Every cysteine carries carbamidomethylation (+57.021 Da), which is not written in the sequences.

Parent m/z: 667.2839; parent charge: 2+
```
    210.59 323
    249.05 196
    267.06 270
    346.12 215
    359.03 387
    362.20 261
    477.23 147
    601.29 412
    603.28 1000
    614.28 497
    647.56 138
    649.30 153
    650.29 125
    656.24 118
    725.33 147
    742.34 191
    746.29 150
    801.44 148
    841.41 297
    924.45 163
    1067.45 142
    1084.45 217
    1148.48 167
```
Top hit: NACM(+15.99)VQHDNTK (confidence 99%)
Theoretical neutral mass: 1332.5551 Da | Matched intensity: 36% | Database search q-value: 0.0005 | From protein: Small ribosomal subunit protein uS8 (rpsH, B1XJS6) | Observed mass: 1332.553 Da
Interpreted peaks:
346.12  b3
362.20  y3
477.23  y4
614.28  y5
725.33  y6-17
742.34  y6
841.41  y7
924.45  y8-64
1148.48  y9

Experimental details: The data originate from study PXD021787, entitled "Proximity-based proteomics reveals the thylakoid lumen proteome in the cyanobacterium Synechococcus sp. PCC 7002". Species listed for the study: Synechococcus sp. and Picosynechococcus sp. PCC 7002. APEX2 proximity labelling was used to map the thylakoid lumen proteome of the cyanobacterium Synechococcus sp. PCC 7002. Biotinylated proteins from cells expressing lumen-targeted PsbU-APEX2 were compared with those from cells expressing cytoplasmic GFP-APEX2 (two independent samples each) by label-free proteomics. Digestion: trypsin. Acquisition was done on Q Exactive HF-X. Peaks come from MaxQuant's processed lists, in which most multiply charged fragments are given as 1+.